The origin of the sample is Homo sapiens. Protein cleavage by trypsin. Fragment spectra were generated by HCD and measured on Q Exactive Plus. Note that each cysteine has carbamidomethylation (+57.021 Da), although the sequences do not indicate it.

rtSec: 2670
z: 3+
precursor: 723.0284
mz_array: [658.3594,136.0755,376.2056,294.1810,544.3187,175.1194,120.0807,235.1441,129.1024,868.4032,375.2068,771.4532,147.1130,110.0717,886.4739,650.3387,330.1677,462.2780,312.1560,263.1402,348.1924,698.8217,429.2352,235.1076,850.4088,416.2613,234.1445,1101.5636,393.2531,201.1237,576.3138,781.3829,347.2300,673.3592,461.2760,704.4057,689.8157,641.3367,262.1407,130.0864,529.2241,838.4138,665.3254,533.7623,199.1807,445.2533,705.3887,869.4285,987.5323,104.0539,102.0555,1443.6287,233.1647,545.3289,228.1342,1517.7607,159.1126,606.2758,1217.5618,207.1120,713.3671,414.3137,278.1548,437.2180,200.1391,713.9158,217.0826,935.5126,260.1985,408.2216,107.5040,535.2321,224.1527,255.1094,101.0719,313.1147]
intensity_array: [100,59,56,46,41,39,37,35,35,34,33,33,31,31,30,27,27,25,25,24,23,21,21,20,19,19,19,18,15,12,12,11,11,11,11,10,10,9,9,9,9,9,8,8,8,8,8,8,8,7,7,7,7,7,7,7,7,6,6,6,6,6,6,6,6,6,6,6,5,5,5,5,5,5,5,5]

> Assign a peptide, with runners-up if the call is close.
VYIHHMSPTGGTDINGALQR, secure, 99%

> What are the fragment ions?
101.0719 is imm Q, 104.0539 is imm M, 110.0717 is imm H, 136.0755 is imm Y, 175.1194 is y1, 200.1391 is IN-CO internal, 217.0826 is TD internal, 228.1342 is IN internal, 235.1441 is a2, 263.1402 is b2, 312.1560 is TDI-H2O internal, 330.1677 is TDI internal, 416.2613 is y3, 529.2241 is PTGGTD internal, 533.7623 is b9 2+, 544.3187 is y5, 641.3367 is y6-NH3, 650.3387 is b5, 658.3594 is y6, 689.8157 is b13-H2O 2+, 698.8217 is b13 2+, 771.4532 is y7, 781.3829 is b6, 850.4088 is b7-H2O, 868.4032 is b7, 886.4739 is y8, 987.5323 is y9, 1101.5636 is y11, 1517.7607 is y15

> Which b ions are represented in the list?
b2, b5, b6, b7, b9 and b13.

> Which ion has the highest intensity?
Ion: y6. m/z: 658.3594. Corresponds to the last 6 residues (NGALQR), charge 1+.